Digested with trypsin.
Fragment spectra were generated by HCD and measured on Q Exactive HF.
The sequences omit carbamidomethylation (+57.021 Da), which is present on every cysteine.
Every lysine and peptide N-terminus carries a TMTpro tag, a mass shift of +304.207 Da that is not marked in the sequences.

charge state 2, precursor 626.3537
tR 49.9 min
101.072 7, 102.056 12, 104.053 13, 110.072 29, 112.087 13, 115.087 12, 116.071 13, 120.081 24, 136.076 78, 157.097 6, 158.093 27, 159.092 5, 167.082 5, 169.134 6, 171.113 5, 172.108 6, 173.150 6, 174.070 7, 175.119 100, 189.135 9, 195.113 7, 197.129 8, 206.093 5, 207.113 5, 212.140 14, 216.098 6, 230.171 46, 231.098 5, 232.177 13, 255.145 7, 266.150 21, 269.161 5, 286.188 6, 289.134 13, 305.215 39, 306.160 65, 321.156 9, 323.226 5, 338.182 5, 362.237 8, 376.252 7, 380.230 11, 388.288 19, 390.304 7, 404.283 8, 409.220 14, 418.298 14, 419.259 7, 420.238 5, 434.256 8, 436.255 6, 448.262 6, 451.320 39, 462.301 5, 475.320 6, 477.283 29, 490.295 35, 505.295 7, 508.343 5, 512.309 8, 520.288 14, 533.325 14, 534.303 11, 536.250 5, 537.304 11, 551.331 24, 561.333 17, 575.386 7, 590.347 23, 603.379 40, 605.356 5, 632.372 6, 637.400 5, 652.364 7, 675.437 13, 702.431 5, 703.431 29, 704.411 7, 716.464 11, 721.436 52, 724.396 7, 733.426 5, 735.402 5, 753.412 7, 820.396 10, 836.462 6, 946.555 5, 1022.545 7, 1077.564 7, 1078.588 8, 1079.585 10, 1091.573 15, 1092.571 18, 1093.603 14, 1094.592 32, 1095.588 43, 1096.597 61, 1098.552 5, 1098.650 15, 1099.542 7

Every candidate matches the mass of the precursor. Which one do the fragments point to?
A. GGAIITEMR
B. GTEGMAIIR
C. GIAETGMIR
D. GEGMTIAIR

Answer A: GGAIITEMR.

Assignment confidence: 99%
Identified fragments: y1 = 175.119, y2 = 306.160, b4 = 603.379, intact tag = 305.215, b3 = 490.295, y1-NH3 = 158.093, y2-NH3 = 289.134, imm. R-NH3 = 112.087, imm. M = 104.053, imm. E = 102.056, b5 = 716.464, b1 = 362.237, b2 = 419.259, a4 = 575.386, b7 = 946.555, y4 = 536.250, a3 = 462.301